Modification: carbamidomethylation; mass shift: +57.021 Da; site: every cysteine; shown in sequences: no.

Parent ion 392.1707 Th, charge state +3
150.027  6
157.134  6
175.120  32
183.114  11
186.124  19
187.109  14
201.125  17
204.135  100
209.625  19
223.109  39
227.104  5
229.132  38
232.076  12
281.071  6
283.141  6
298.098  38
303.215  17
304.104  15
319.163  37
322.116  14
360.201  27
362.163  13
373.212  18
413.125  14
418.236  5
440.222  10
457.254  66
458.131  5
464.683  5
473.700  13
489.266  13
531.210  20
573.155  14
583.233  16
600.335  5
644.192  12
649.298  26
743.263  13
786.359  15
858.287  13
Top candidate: LDCHCAVDGK 99%
Formula: C46H75N15O17S2; Calculated monoisotopic mass: 1173.4907 Da; Precursor mass error: -0.3 ppm; Cleavages seen: 8 of 9; From protein: MaoC domain protein (SPO3152, Q5LNQ1); Location: 138-147; Species: Ruegeria pomeroyi; Precursor neutral mass: 1173.490 Da
Peak annotations: 204.135 (y2); 319.163 (y3); 418.236 (y4); 489.266 (y5); 649.298 (y6); 786.359 (y7); 473.700 (y8++); 531.210 (y9++); 186.124 (y2-H2O); 187.109 (y2-NH3); 201.125 (a2); 413.125 (internal-DCH); 458.131 (internal-CHC); 573.155 (internal-DCHC)

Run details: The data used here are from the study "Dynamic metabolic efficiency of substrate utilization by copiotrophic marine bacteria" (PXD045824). Species listed for the study: Alteromonas macleodii and Ruegeria pomeroyi DSS-3. Recorded for this sample: strain: DSS-3; material: cells; medium: acetate. The digestion used trypsin. Analysis was carried out on Orbitrap Fusion.